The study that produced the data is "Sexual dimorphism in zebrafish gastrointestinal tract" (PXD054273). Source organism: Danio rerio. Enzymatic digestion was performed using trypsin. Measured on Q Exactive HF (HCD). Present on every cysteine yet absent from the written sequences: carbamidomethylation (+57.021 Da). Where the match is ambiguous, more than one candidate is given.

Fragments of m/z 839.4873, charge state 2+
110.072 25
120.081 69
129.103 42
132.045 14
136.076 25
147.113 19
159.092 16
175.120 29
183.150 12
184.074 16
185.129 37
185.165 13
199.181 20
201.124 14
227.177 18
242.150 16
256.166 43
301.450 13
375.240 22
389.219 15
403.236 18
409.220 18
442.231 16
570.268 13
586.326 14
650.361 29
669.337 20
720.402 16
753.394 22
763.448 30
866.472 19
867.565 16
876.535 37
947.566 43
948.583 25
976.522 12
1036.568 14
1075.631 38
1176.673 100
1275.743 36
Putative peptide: LAAFVTQALIQLYAR, probability 0.99
Theoretical neutral mass: 1676.9614 Da
Precursor mass error: -0.8 ppm
Bonds covered: 11 of 14
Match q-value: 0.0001
Species: Danio rerio
Observed mass: 1676.960 Da
Residues whose order the peaks leave open: L1-A2, Q11-L12, Y13-A14
Fragment matches:
110.072 25 unknown
120.081 69 immonium F
129.103 42 unknown
132.045 14 unknown
136.076 25 immonium Y
147.113 19 unknown
159.092 16 unknown
175.120 29 y(1)
183.150 12 unknown
184.074 16 unknown
185.129 37 b(2)
185.165 13 unknown
199.181 20 internal-LI-CO
201.124 14 internal-VT
227.177 18 internal-LI
242.150 16 internal-IQ
256.166 43 b(3)
301.450 13 unknown
375.240 22 a(4)
389.219 15 internal-AAFV
403.236 18 b(4)
409.220 18 y(3)
442.231 16 unknown
570.268 13 unknown
586.326 14 unknown
650.361 29 y(5)
669.337 20 unknown
720.402 16 unknown
753.394 22 unknown
763.448 30 y(6)
866.472 19 unknown
867.565 16 unknown
876.535 37 y(7)
947.566 43 y(8)
948.583 25 unknown
976.522 12 unknown
1036.568 14 unknown
1075.631 38 y(9)
1176.673 100 y(10)
1275.743 36 y(11)